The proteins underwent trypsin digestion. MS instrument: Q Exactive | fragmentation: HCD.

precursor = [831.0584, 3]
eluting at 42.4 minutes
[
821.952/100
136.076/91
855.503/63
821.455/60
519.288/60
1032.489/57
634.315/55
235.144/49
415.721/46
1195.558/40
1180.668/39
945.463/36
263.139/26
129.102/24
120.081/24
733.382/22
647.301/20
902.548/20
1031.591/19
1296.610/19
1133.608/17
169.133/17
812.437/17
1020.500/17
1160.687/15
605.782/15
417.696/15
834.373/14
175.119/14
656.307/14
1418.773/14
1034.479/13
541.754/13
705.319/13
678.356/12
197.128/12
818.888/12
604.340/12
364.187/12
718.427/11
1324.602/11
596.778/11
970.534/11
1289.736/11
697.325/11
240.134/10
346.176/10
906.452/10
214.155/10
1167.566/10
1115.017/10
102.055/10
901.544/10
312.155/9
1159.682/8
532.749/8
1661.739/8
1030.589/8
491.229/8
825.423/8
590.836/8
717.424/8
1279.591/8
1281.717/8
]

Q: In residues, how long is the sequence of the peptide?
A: Peptide length = 22 residues.

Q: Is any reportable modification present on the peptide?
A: No, there is none to report.

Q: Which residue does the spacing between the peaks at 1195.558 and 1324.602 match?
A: Taking the difference yields 129.044, in agreement with glutamate (E), residue mass 129.043.

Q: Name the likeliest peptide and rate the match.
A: VYTVEKADNFEYSDPVDGSISR (confidence 0.99)

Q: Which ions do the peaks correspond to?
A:
175.119  y1
519.288  y5
634.315  y6
733.382  y7
415.721  y8(2+)
945.463  y9
1032.489  y10
1195.558  y11
1324.602  y12
1115.017  y20(2+)
263.139  b2
364.187  b3
906.452  b8
1020.500  b9
1167.566  b10
1296.610  b11
1661.739  b14
346.176  b3-H2O
1279.591  b11-NH3
235.144  a2
169.133  int. PV-CO
197.128  int. PV
312.155  int. DPV
102.055  immonium E
120.081  immonium F
136.076  immonium Y
Another precursor seems to contribute: QLEEKEALISQLTR (2+), giving y5 604.340, y6 717.424, y8 901.544, y9 1030.589